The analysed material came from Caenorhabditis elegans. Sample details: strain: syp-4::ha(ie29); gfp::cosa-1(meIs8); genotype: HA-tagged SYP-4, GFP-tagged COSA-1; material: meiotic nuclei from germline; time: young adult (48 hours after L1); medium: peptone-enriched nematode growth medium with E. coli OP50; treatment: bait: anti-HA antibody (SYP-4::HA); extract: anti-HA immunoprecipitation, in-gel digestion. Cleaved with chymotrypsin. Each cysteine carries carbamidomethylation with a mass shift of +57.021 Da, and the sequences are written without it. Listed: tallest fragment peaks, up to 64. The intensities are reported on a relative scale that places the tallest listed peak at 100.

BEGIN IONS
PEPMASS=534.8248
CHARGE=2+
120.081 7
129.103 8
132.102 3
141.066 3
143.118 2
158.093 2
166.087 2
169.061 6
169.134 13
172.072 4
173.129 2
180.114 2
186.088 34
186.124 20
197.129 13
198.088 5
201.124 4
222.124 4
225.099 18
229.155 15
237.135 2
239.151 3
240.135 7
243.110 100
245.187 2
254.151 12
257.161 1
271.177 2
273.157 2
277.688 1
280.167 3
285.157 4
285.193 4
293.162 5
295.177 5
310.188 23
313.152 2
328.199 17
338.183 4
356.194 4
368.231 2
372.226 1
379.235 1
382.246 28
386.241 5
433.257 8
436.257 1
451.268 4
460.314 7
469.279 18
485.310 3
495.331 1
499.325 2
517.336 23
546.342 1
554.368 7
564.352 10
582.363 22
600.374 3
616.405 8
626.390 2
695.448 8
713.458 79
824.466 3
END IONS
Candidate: ANGLPVGKSLL
Est. probability: 0.99
PTMs: none | Monoisotopic mass: 1067.6339 Da | Precursor mass error: +1.1 ppm | Explained intensity: 76% | Bonds covered: 8 of 10 | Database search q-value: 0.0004 | Protein: 32 kDa beta-galactoside-binding lectin (lec-1, P36573) | Protein positions: 157-167
Labelled peaks: 243.110 is b3+, 713.458 is y7+, 186.088 is b2+, 382.246 is internal PVGK, 517.336 is y5+, 582.363 is internal PVGKSL, 186.124 is internal GK, 225.099 is b3-H2O+, 469.279 is b10++, 328.199 is a4+, 169.134 is internal PV-CO, 197.129 is internal PV, 254.151 is internal PVG, 695.448 is y7-H2O+, 616.405 is y6+, 460.314 is y4+, 169.061 is b2-NH3+, 386.241 is internal GKSL, 285.193 is internal VGK, 285.157 is internal NGL, 338.183 is b4-H2O+, 201.124 is internal SL, 356.194 is b4+, 172.072 is internal NG, 132.102 is y1+, 824.466 is b9+, 173.129 is internal SL-CO, 158.093 is a2+, 273.157 is internal GKS, 499.325 is y5-H2O+, 245.187 is y2+, 372.226 is internal VGKS